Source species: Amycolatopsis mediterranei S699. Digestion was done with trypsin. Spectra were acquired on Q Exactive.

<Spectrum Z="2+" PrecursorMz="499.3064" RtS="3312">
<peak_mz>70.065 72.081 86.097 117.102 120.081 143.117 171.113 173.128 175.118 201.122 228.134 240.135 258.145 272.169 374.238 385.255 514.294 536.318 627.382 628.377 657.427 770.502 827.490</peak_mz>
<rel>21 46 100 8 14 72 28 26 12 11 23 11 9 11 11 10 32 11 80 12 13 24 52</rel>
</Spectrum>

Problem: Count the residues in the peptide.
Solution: 9 amino acid residues.

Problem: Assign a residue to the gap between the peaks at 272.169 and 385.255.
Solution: The gap comes to 113.086. The residue that fits is leucine or isoleucine (L/I), residue mass 113.084.

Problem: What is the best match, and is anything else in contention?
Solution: GISILEIPR
Certainty: confident, 99%

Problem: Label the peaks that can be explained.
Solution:
- imm L/I, 86.097
- y5, 627.382
- a2, 143.117
- y7, 827.490
- y4, 514.294
- b2, 171.113
- int IS-CO, 173.128
- imm P, 70.065
- y1, 175.118
- y2, 272.169
- b3-H2O, 240.135
- int IS, 201.122
- y3, 385.255
- b3, 258.145